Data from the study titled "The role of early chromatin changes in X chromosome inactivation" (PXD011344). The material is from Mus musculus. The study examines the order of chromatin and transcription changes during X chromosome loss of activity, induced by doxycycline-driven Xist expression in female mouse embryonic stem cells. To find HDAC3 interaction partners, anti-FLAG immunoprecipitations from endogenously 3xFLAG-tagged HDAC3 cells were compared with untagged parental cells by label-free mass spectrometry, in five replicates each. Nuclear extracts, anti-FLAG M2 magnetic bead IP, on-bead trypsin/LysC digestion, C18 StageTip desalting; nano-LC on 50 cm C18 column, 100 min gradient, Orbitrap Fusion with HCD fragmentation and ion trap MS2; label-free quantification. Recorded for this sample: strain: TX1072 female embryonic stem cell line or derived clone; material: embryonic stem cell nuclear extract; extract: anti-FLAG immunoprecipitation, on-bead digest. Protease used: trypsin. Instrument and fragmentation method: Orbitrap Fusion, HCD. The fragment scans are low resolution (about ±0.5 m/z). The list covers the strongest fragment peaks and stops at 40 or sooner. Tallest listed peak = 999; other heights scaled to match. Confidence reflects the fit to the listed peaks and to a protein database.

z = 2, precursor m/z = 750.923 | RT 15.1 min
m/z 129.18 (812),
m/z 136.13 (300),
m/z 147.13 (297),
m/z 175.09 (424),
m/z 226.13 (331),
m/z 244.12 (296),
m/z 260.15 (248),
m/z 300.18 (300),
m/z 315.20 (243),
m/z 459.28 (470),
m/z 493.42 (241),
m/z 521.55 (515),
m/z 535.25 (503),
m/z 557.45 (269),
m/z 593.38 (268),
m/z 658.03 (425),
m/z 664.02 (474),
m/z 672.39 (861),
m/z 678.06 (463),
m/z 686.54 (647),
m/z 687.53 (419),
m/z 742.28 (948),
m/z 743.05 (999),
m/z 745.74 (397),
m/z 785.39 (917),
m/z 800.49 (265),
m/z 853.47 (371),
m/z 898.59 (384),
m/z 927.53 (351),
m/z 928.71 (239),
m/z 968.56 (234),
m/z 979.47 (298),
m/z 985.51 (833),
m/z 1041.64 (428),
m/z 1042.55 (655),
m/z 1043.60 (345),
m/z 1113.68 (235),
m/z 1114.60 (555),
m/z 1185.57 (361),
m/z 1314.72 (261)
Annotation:
y1-H2O 129.18
y1 147.13
b2-H2O 226.13
b2 244.12
y2 260.15
y4 459.28
b5 557.45
b12²⁺ 678.06
b6 686.54
p-H2O²⁺ 742.28
b8 927.53
b8 13C 928.71
b9 1042.55
b9 13C 1043.60
b10 1113.68
Matches:
- SRLEAEIKDAQLK (0.98)
Modifications: none | Elemental formula: C64H113N19O22 | Bond coverage: 8 of 12 | Protein match: Kinesin-like protein KIF14 (Kif14, L0N7N1) | Position in protein: 973-985 | Neutral mass: 1499.831 Da